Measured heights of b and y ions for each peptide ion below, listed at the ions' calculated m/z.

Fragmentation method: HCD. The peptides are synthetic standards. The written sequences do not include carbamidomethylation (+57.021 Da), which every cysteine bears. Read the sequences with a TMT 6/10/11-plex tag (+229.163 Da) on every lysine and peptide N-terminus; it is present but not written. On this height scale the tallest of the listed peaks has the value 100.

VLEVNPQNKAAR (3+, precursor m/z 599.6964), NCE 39
BEGIN PEAKS
175.1190  57 (y1)
246.1561  5 (y2)
317.1932  10 (y3)
329.2386  61 (b1)
337.7292  5 (y4++)
394.7506  3 (y5++)
442.3227  38 (b2)
507.3063  66 (y7++)
564.3278  18 (y8++)
571.3653  100 (b3)
613.8620  46 (y9++)
670.4337  53 (b4)
674.4510  5 (y4)
678.3833  26 (y10++)
734.9253  63 (y11++)
740.9481  10 (b9++)
776.4666  16 (b10++)
784.4766  87 (b5)
788.4940  11 (y5)
811.9852  33 (b11++)
916.5526  3 (y6)
1013.6053  31 (y7)
1127.6483  14 (y8)
1226.7167  4 (y9)
1355.7593  3 (y10)
1468.8434  3 (y11)
END PEAKS

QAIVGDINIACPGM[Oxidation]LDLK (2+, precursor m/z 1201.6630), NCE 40
BEGIN PEAKS
358.2288  67 (b1)
376.2757  42 (y1)
429.2659  100 (b2)
489.3598  77 (y2)
542.3500  80 (b3)
604.3867  16 (y3)
641.4184  37 (b4)
698.4398  9 (b5)
717.4708  11 (y4)
813.4668  69 (b6)
926.5508  17 (b7)
1018.5804  5 (y7)
1040.5938  31 (b8)
1153.6779  11 (b9)
1224.7150  9 (b10)
1384.7456  4 (b11)
END PEAKS

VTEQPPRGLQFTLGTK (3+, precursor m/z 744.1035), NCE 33
BEGIN PEAKS
329.2386  50 (b1)
534.3448  50 (y3)
559.3289  25 (b3)
687.3875  50 (b4)
772.4615  50 (y12++)
836.4908  25 (y13++)
951.5359  50 (y15++)
1037.5941  100 (b7)
END PEAKS

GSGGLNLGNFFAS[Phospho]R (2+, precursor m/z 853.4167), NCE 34
BEGIN PEAKS
175.1190  95 (y1)
287.1917  37 (b1)
374.2237  26 (b2)
431.2452  17 (b3)
488.2666  25 (b4)
601.3507  38 (b5)
715.3936  100 (b6)
828.4777  41 (b7)
885.4991  35 (b8)
999.5421  57 (b9)
1146.6105  35 (b10)
1293.6790  12 (b11)
END PEAKS

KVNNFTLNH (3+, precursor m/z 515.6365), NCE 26
BEGIN PEAKS
156.0768  37 (y1)
270.1197  8 (y2)
383.2037  1 (y3)
457.7948  7 (b4++)
531.3290  11 (b5++)
581.8528  37 (b6++)
638.3949  45 (b7++)
695.4164  100 (b8++)
END PEAKS

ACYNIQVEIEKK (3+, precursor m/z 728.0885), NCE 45
BEGIN PEAKS
301.2073  36 (b1)
367.2704  3 (y2++)
376.2757  34 (y1)
461.2380  64 (b2)
488.3338  4 (y4++)
624.3013  32 (b3)
733.5336  13 (y2)
738.3442  100 (b4)
851.4283  24 (b5)
862.5762  8 (y3)
975.6603  7 (y4)
979.4869  25 (b6)
1078.5553  7 (b7)
1104.7029  6 (y5)
1203.7712  4 (y6)
1207.5979  8 (b8)
1449.7245  2 (b10)
END PEAKS

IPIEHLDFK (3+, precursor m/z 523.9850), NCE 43
BEGIN PEAKS
343.2543  100 (b1)
376.2757  26 (y1)
410.2499  21 (b5++)
440.3070  13 (b2)
444.7607  4 (y5++)
523.3442  56 (y2)
553.3911  30 (b3)
614.3504  2 (y8++)
638.3711  46 (y3)
682.4337  61 (b4)
751.4551  21 (y4)
819.4926  3 (b5)
888.5141  2 (y5)
END PEAKS

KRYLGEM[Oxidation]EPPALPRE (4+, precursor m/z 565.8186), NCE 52
BEGIN PEAKS
148.0604  18 (y1)
248.5146  22 (b2+++)
294.2177  11 (b1++)
302.8690  5 (b3+++)
304.1616  11 (y2)
340.5637  4 (b4+++)
341.6978  9 (y6++)
359.5709  18 (b5+++)
372.2682  25 (b2++)
401.2143  89 (y3)
402.5851  53 (b6+++)
451.5969  4 (b7+++)
453.7999  9 (b3++)
510.3419  13 (b4++)
514.2984  33 (y4)
538.8527  36 (b5++)
585.3355  60 (y5)
587.4281  9 (b1)
603.3740  75 (b6++)
682.3882  100 (y6)
779.4410  20 (y7)
END PEAKS